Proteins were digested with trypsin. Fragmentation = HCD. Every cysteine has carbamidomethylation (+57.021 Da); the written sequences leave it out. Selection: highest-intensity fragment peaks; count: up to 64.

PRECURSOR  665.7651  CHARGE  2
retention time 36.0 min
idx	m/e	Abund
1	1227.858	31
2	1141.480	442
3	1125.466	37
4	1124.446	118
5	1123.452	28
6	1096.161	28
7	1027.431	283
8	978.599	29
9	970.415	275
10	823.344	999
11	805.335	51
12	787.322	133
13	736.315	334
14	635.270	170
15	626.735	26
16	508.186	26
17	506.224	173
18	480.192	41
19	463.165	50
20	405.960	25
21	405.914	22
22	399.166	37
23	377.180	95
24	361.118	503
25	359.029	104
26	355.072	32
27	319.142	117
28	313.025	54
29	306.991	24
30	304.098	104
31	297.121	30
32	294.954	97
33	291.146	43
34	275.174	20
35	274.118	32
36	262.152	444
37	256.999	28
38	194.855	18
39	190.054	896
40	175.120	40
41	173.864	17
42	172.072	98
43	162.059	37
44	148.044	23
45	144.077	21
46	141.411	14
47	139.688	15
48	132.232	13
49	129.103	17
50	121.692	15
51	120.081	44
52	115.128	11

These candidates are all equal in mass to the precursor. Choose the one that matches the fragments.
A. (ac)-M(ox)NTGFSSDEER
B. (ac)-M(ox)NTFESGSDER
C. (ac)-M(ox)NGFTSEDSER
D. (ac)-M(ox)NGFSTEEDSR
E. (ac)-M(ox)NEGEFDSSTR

Answer: D ((ac)-M(ox)NGFSTEEDSR). The number of matched b and y ions is 6 for A, 6 for B, 11 for C, 14 for D and 5 for E.

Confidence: confident
Matched peaks: 823.344 is y7+, 190.054 is b1+, 361.118 is b3+, 262.152 is y2+, 1141.480 is y10+, 736.315 is y6+, 1027.431 is y9+, 970.415 is y8+, 506.224 is y4+, 635.270 is y5+, 1124.446 is y10-NH3+, 319.142 is int NGF, 304.098 is b2+, 172.072 is int NG, 377.180 is y3+, 805.335 is y7-H2O+, 120.081 is immonium F, 480.192 is a4+, 175.120 is y1+, 162.059 is a1+, 297.121 is b3-CH4SO+, 508.186 is b4+, 144.077 is int NG-CO